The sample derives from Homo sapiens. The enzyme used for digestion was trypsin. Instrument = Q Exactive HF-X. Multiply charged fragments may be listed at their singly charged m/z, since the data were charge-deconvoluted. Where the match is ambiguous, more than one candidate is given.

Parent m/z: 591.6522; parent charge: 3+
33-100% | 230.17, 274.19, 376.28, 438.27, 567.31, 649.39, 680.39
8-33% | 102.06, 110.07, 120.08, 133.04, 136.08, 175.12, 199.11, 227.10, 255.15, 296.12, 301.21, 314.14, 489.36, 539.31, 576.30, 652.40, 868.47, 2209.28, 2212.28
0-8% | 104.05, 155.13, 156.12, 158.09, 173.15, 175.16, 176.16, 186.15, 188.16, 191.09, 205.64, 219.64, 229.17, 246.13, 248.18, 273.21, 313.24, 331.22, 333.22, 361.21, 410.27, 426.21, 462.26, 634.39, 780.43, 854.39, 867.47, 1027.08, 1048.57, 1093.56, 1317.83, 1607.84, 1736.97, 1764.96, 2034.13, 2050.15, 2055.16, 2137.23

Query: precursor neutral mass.
Neutral mass: 1771.935 Da; formula: (m/z − 1.00728) × 3.

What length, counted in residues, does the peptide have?
Its length is 11 residues.

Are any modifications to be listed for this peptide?
Yes, the peptide carries a TMT 6/10/11-plex tag on the N-terminus, carbamidomethylation on C9 and a TMT 6/10/11-plex tag on K11.

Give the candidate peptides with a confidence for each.
(tmt)-AHELPESMC(cam)LK(tmt)
ID confidence: firm

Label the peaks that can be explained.
b3 = 567.31, intact tag = 230.17, y1 = 376.28, b4 = 680.39, b2 = 438.27, y3 = 649.39, y2 = 489.36, H immonium = 110.07, int. PES = 314.14, a3 = 539.31, int. PE = 227.10, int. PES-H2O = 296.12, b1 = 301.21, a4 = 652.40, int. PE-CO = 199.11, E immonium = 102.06, C(cam) immonium = 133.04, y4 = 780.43, b2^2 = 219.64, a2 = 410.27, y5 = 867.47, a1 = 273.21, M immonium = 104.05, y7 = 1093.56